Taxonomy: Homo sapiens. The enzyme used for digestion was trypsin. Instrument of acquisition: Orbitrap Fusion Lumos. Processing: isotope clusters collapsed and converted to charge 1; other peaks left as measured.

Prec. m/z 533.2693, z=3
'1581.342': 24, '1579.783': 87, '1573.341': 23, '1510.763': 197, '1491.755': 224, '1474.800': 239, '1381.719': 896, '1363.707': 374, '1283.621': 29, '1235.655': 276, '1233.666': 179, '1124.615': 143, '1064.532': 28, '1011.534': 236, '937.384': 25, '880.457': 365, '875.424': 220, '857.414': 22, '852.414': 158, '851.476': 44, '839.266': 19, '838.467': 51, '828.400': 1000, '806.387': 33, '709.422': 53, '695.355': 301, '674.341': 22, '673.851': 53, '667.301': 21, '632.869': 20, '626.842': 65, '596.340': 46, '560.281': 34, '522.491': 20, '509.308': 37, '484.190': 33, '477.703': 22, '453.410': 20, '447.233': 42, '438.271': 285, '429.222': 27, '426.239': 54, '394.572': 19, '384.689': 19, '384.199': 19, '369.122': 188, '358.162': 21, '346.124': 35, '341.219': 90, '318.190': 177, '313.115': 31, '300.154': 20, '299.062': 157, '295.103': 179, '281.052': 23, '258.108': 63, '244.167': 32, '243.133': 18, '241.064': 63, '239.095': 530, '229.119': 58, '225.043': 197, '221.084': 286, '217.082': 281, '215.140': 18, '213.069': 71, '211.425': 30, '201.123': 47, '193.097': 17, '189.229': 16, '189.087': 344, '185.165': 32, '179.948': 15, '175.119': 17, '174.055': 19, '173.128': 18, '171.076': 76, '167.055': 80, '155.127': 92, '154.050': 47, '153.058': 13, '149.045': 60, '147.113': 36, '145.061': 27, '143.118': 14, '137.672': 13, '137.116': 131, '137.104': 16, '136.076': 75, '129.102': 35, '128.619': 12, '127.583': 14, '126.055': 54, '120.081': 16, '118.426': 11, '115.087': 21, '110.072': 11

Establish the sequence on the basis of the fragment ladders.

The precursor, m/z 533.2693 with charge state 3+, has neutral mass 1596.786 Da.

With water plus a proton (19.018) as the starting point, the y ladder from the C-terminus reads:
y1 155.127: +136.109 = K(+8.01)
y2 318.190: +163.063 = Y
y3 447.233: +129.043 = E
y? 875.424: +428.191 = a stretch that the mass alone does not identify
y? 1011.534: +136.110 = K(+8.01)
y? 1124.615: +113.081 = L/I
y? 1381.719: +257.104 = perhaps A + W, or E + Q (order unknown)
y? 1510.763: +129.044 = E
Intact peptide (MH+) less the final y ion: 87.03 = S

b series, N-terminal end first, starting from the mass of a proton (1.007):
b2 217.082: +216.075 = perhaps D + T, or E + S (order unknown)
b3 346.124: +129.042 = E
b? 852.414: +506.290 = a stretch that the mass alone does not identify

The complement of y 1124.615 lies 128.06 from b 346.124: Q
The complement of y 875.424 lies 129.04 from b 852.414: E
The complement of y 447.233 lies 299.15 from b 852.414: perhaps L/I + W (order unknown)

That gives SEEQLK[+8.0142]E[299.15]EYK[+8.0142]; these steps do not settle the rest. Each L may be isoleucine.

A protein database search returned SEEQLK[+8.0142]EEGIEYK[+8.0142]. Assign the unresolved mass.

EGI weighs 299.148, for the gap of 299.15.
The whole peptide comes to 1596.785 Da, against 1596.786 measured.

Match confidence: secure
Matched peaks: y1 155.13; y2 318.19; y3 447.23; y7 875.42; y8 1011.53; y9 1124.62; y10++ 626.84; y11 1381.72; y12 1510.76; b2 217.08; b3 346.12; b7 852.41; y1-H2O 137.12; y3-H2O 429.22; y7-H2O 857.41; y10-NH3 1235.66; y11-H2O 1363.71; a2 189.09; int. EGI 300.15; immonium Y 136.08